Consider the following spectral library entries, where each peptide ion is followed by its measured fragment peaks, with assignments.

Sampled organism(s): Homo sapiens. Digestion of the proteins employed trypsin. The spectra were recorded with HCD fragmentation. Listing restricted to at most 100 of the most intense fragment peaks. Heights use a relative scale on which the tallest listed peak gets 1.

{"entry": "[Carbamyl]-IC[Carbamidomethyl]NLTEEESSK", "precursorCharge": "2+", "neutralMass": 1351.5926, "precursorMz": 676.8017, "peak_list": [[94.87,0.041],[97.07,0.036],[101.07,0.048],[115.09,0.044],[129.10,1.000,"a1"],[129.11,0.059],[131.12,0.053],[133.04,0.292,"Imm-C(cam)"],[136.08,0.068],[147.11,0.080,"y1"],[152.75,0.041],[155.07,0.035],[157.10,0.438,"b1"],[158.09,0.041],[159.09,0.037],[160.47,0.039],[169.09,0.074],[175.12,0.134],[196.03,0.037],[232.45,0.050],[234.15,0.045,"y2"],[247.09,0.044,"C[Carbamidomethyl]N-CO internal"],[274.12,0.137],[275.08,0.310,"C[Carbamidomethyl]N internal"],[305.14,0.040],[317.13,0.138,"b2"],[321.13,0.051],[321.18,0.162,"y3"],[337.16,0.062],[340.16,0.172],[360.04,0.048],[360.17,0.046],[379.17,0.058],[388.17,0.069,"C[Carbamidomethyl]NL internal"],[393.69,0.341],[431.17,0.210,"b3"],[450.22,0.077,"y4"],[454.17,0.060],[458.17,0.058],[473.15,0.041],[510.21,0.066],[510.72,0.084],[544.25,0.053,"b4"],[550.99,0.043],[555.24,0.064],[573.92,0.045],[582.27,0.059],[590.25,0.153,"y10-NH3 2+"],[591.24,0.054],[598.76,0.142,"y10 2+"],[639.78,0.078],[646.79,0.067],[708.30,0.205,"y6"],[753.35,0.058],[772.00,0.060],[775.40,0.055],[809.35,0.679,"y7"],[922.43,0.177,"y8"],[1036.48,0.428,"y9"],[1037.47,0.167],[1179.48,0.176,"y10-NH3"],[1196.49,0.235]]}
Est. probability: 0.99